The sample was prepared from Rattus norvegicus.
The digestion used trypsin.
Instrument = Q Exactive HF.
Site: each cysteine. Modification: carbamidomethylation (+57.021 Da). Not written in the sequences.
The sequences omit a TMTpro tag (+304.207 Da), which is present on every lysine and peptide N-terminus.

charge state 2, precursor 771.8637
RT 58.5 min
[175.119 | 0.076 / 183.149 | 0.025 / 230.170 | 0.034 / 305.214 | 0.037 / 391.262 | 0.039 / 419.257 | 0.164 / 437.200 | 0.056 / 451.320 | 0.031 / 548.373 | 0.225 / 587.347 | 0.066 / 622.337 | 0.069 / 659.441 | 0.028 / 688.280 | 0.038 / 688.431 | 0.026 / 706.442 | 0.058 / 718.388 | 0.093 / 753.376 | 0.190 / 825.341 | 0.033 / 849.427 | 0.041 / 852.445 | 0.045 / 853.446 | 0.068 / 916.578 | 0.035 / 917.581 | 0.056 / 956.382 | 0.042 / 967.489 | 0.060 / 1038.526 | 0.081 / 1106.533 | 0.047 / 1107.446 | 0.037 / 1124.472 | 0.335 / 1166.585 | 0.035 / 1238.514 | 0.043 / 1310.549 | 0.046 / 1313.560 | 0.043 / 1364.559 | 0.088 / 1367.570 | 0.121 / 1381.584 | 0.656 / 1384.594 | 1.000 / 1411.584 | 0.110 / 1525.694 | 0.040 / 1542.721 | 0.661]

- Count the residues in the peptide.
  10 residues.

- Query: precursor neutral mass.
  From (m/z − 1.00728) × 2 we get 1541.713 Da.

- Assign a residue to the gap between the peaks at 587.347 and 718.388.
  The difference is 131.041, which corresponds to methionine (M), residue mass 131.040.

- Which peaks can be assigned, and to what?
  y1 at 175.119, tag ion at 305.214, a1 at 391.262, b1 at 419.257, y3 at 437.200, b3 at 587.347, int. PAMMQE at 688.280, b4 at 718.388, y6 at 825.341, b5 at 849.427, y7 at 956.382, b7 at 1106.533, y9-17 at 1107.446, y9 at 1124.472, parent at 1542.721

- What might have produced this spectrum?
  1. NPAMMQEMMR (high, 99%)

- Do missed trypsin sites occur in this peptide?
  It has none.

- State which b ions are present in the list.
  b1, b3, b4, b5 and b7.